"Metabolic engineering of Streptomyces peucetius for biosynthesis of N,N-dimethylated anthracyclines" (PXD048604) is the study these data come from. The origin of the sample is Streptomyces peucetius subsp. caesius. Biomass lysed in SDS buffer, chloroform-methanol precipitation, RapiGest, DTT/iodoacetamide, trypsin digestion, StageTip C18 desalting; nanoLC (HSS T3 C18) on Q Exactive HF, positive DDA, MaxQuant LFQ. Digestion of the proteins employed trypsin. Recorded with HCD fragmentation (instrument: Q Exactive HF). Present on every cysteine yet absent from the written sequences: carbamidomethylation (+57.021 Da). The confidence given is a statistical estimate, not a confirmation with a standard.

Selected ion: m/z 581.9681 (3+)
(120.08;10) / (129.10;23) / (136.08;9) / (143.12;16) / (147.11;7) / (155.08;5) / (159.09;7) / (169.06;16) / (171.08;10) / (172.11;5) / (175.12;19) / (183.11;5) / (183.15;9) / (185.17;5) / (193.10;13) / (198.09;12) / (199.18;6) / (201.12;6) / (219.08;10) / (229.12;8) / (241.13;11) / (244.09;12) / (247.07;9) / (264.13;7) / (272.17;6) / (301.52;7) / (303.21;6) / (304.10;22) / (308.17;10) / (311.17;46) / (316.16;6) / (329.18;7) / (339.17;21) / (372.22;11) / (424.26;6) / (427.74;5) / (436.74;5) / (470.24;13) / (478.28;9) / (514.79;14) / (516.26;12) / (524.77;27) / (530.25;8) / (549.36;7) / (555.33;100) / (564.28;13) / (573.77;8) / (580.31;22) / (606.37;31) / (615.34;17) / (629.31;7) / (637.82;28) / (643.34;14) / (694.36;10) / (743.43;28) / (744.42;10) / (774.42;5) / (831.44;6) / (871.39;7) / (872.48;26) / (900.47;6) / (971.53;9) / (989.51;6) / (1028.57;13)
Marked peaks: y1 +K 147.11 | y2 +R 303.21 | y4 +FV 549.36 | y5 +G 606.37 | y6 +H 743.43 | y6++ 372.22 | y7 +E 872.48 | y7++ 436.74 | y9 +GV 1028.57 | y9++ 514.79 | y10++ +M 580.31 | y11++ +D 637.82 | y12++ +I 694.36 | b3 +EGG 244.09 | y1-H2O 129.10 | y7-H2O++ 427.74 | y11-NH3++ 629.31 | b2-H2O 169.06 | b4-H2O 339.17 | int DMG 304.10 | immonium F 120.08
Assignment: EGGLIDMGVEHGFVRK
How sure: 99%
Mass error: +2.9 ppm; Matched intensity: 38%; Backbone bonds with an ion: 11 of 15; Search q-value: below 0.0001; Protein: Protein RecA (recA, A0ABY6IDK2); Observed mass: 1742.882 Da